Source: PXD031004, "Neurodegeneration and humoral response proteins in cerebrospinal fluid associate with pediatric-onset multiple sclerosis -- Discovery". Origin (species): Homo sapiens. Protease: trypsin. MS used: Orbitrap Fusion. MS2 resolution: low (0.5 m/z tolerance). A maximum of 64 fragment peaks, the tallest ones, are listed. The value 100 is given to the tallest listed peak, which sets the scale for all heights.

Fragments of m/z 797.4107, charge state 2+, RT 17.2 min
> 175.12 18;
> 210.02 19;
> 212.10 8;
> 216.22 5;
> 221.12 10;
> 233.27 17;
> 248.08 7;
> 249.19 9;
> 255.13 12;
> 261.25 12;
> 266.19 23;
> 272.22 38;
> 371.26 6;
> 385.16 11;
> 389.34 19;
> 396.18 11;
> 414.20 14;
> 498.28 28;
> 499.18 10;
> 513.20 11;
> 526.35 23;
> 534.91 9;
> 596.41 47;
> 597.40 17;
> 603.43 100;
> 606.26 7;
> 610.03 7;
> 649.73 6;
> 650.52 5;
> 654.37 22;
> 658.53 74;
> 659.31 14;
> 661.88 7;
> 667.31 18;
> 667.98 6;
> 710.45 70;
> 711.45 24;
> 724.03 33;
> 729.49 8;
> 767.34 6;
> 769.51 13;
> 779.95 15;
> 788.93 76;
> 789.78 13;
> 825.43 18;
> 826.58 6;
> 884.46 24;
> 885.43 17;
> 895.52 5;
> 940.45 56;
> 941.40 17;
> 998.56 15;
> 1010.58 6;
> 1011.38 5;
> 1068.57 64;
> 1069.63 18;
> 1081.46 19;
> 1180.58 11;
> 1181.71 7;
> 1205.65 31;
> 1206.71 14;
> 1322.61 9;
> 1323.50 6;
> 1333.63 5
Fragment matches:
* 175.12 = y1+
* 255.13 = y2-NH3+
* 272.22 = y2+
* 371.26 = a4+
* 513.20 = y5+
* 661.88 = b13++
* 710.45 = b14++
* 895.52 = b8+
* 1010.58 = b9+
* 1081.46 = b10+
* 1322.61 = b13+
* 1323.50 = b13+ isotope
Suggested sequence: LLDGPRGWDASPGPR, 0.90
Formula: C70H108N22O21
Theoretical neutral mass: 1592.8059 Da
Precursor mass error: +0.6 ppm
Explained intensity: 16%
Protein: Proline-rich transmembrane protein 3 (PRRT3, Q5FWE3)
Residues: 624-638
Species: Homo sapiens
Neutral mass: 1592.807 Da
Residues whose order the peaks leave open: L1-W8, S11-G13